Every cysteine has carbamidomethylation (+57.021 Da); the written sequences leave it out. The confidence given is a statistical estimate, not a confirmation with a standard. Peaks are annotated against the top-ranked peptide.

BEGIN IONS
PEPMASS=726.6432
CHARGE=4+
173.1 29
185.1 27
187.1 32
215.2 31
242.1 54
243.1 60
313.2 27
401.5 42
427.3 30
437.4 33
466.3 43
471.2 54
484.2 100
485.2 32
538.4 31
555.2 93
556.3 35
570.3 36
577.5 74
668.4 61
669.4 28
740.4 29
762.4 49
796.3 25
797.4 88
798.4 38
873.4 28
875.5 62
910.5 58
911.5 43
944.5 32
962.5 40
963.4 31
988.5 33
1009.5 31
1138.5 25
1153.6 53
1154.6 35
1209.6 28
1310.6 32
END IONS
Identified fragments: [(242.1, "y2"), (313.2, "y3"), (427.3, "y4"), (484.2, "y5"), (555.2, "y6"), (668.4, "y7"), (797.4, "y8"), (910.5, "y9"), (1009.5, "y10"), (1138.5, "y11"), (1209.6, "y12"), (1310.6, "y13"), (471.2, "b6"), (570.3, "b7"), (962.5, "b11"), (873.4, "b10-H2O"), (944.5, "b11-H2O"), (988.5, "b20-H2O 2+"), (485.2, "y5 isotope"), (556.3, "y6 isotope"), (669.4, "y7 isotope"), (798.4, "y8 isotope"), (911.5, "y9 isotope"), (963.4, "b11 isotope")]
Call: VGATAAVYSAAILEYLTAEVLELAGNASK[+8.0142] - very strong
Molecular formula: C124[13C]6H211N29[15N]2O43
Theoretical neutral mass: 2902.5419 Da
Error: +0.6 ppm
Measured neutral mass: 2902.544 Da
Order not shown by the fragments: V1-A6, Y8-A11, I12-L16, S28-K29

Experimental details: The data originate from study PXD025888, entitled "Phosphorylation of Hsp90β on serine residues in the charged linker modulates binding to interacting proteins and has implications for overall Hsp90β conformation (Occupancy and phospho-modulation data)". Organism of origin: Homo sapiens. Measured on Orbitrap Fusion. MS2 resolution: low (0.5 m/z tolerance).